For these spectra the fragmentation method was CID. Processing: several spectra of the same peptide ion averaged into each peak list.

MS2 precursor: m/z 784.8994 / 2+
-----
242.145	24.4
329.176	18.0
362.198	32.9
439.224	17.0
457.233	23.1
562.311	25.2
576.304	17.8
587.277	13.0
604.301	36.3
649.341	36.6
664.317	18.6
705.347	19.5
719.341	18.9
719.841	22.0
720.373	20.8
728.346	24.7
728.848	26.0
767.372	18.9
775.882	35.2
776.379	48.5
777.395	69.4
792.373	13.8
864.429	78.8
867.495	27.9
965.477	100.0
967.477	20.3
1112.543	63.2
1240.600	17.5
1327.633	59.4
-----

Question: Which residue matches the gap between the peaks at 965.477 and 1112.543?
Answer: The observed gap, 147.066, agrees with the residue mass of phenylalanine (F), 147.068.

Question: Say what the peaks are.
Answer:
242.145	b2+
329.176	b3+
362.198	y3+
439.224	b4-H2O+
457.233	b4+
562.311	y5+
576.304	a5+
587.277	b5-NH3+
604.301	b5+
649.341	y6+
664.317	y13++
705.347	b6+
719.341	y14-H2O++
719.841	y14-NH3++
720.373	y7+
728.346	y14++
728.848	y14++ isotope
775.882	precursor-H2O++
776.379	precursor-NH3++
777.395	y8+
792.373	b7+
864.429	y9+
965.477	y10+
1112.543	y11+
1240.600	y12+
1327.633	y13+

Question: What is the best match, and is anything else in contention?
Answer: IQSQFTSGASSISQK, secure, 99%

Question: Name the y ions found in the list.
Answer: y3, y5, y6, y7, y8, y9, y10, y11, y12, y13 and y14.

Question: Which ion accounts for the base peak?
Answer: m/z 965.477 is labelled y10+, which refers to the last 10 residues (TSGASSISQK), charge 1+.